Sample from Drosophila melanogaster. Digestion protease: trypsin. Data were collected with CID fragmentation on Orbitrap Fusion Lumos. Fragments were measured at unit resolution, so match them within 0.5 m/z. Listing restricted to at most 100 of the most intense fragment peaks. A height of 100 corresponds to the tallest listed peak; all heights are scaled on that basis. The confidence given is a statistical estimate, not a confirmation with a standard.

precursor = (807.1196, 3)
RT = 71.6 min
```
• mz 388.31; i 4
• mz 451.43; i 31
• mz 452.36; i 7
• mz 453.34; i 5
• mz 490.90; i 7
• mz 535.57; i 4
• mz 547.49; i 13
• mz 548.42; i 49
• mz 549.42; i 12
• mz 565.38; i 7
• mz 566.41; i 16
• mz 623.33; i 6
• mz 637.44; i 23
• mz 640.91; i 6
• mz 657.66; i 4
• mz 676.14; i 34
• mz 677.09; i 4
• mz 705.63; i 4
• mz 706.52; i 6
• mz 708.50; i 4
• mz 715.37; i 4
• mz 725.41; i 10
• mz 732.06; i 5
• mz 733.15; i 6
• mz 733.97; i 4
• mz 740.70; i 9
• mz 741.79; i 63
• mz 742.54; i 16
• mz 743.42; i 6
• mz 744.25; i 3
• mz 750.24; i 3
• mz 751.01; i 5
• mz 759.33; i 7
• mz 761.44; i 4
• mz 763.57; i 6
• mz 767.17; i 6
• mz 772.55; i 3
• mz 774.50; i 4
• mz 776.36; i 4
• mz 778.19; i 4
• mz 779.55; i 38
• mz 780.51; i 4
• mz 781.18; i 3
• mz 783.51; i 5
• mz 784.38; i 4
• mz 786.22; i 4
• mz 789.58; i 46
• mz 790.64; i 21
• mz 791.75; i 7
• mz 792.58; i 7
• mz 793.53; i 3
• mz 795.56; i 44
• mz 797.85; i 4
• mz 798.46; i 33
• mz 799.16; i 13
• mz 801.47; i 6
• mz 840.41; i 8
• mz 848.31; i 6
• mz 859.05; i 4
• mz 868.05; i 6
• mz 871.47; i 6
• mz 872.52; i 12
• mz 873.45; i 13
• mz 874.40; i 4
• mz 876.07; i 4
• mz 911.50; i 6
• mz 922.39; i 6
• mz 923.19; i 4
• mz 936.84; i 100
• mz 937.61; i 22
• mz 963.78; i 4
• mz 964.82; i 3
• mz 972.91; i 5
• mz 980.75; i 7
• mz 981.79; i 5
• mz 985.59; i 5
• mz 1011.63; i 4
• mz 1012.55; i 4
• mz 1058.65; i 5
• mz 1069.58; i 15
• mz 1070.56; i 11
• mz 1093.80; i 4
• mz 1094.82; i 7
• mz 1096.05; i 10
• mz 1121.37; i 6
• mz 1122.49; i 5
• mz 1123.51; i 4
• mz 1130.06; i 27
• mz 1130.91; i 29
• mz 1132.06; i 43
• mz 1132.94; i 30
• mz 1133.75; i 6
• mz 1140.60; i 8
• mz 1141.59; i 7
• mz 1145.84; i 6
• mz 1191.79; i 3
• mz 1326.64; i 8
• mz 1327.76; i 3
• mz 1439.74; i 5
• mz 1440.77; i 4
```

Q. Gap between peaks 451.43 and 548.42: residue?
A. The gap equals 96.99 and corresponds to proline (P), which has a residue mass of 97.05.

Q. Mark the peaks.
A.
| m/z | ion |
|---|---|
| 451.43 | y(1) +K[TMTpro] |
| 548.42 | y(2) +P |
| 980.75 | y(3) +K[TMTpro] |
| 1093.80 | y(4) +L |
| 547.49 | y(4)²⁺ |
| 676.14 | y(6)²⁺ +AW |
| 725.41 | b(4) |
| 840.41 | b(5) +D |
| 1069.58 | b(7) +ND |
| 1140.60 | b(8) +A |
| 1326.64 | b(9) +W |
| 1439.74 | b(10) +L |
| 936.84 | b(11)²⁺ +K[TMTpro] |
| 452.36 | y(1) M+1 |
| 549.42 | y(2) M+1 |
| 981.79 | y(3) M+1 |
| 1070.56 | b(7) M+1 |
| 1327.76 | b(9) M+1 |
| 1440.77 | b(10) M+1 |

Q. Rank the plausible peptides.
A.
  [TMTpro]-GFTDDNDAWLK[TMTpro]PK[TMTpro] [0.99]

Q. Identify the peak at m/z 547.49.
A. m/z 547.49 is y(4)²⁺: the last 4 residues (LKPK), charge 2+.